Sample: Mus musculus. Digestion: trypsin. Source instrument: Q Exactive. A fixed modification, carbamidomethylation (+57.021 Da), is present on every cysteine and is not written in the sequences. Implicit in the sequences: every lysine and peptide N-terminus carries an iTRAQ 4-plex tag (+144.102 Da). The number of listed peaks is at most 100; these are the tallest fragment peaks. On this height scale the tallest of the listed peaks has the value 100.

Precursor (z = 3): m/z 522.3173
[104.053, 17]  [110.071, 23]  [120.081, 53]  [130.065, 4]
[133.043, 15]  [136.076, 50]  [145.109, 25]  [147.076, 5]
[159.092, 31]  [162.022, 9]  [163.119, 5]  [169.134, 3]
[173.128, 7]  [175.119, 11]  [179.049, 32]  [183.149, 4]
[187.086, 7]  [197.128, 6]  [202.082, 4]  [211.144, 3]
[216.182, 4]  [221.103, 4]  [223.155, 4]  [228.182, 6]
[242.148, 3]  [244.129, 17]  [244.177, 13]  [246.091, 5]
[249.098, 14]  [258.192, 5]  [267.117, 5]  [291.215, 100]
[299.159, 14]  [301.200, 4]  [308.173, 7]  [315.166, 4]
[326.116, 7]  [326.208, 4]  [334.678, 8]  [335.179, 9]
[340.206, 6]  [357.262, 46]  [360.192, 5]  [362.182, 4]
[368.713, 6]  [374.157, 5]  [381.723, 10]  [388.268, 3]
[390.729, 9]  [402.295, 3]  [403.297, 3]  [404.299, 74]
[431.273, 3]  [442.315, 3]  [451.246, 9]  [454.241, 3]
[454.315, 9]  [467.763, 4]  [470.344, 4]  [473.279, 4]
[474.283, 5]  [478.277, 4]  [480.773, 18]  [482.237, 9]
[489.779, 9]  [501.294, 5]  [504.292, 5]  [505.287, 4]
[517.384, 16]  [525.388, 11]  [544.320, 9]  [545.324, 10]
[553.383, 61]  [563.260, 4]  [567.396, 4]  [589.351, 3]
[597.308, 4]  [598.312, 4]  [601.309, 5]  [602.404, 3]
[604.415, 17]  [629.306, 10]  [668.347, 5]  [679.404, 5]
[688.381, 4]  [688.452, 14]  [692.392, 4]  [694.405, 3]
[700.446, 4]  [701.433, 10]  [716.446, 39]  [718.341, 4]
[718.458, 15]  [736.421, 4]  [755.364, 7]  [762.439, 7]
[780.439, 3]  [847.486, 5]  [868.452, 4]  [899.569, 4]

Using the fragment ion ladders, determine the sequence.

The precursor, m/z 522.3173 with charge state 3+, has neutral mass 1563.930 Da.

y ladder from the C-terminus, baseline water + proton = 19.018:
y1 291.215: +272.197 = K(+144.10)
y2 404.299: +113.084 = L/I
y3 517.384: +113.085 = L/I
y4 604.415: +87.031 = S
y5 718.458: +114.043 = N
Interval from the last y ion to the full peptide (MH+): 846.48 = an open gap

b ions in order from the N-terminus, measured from a proton (1.007):
b1 244.177: +243.170 = V with the terminal +144.10
b2 357.262: +113.085 = L/I
b3 454.315: +97.053 = P
b4 553.383: +99.068 = V
b5 716.446: +163.063 = Y
b6 847.486: +131.040 = M

The match is the peptide VLPVYMNSLLK. Its calculated mass is 1563.930 Da. The ladders do not distinguish L from I.

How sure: secure
Fragment matches: immonium M = 104.053, immonium Y = 136.076, intact tag = 145.109, internal PV-CO = 169.134, internal LP-CO = 183.149, internal PV = 197.128, internal NS = 202.082, internal LP = 211.144, a(1) = 216.182, b(1) = 244.177, internal MN = 246.091, y(1) = 291.215, internal NSL = 315.166, b(2) = 357.262, internal PVY = 360.192, y(2) = 404.299, b(3) = 454.315, internal LPVY = 473.279, y(3) = 517.384, a(4) = 525.388, b(4) = 553.383, y(4) = 604.415, a(5) = 688.452, y(5)-H2O = 700.446, y(5)-NH3 = 701.433, b(5) = 716.446, y(5) = 718.458, b(6) = 847.486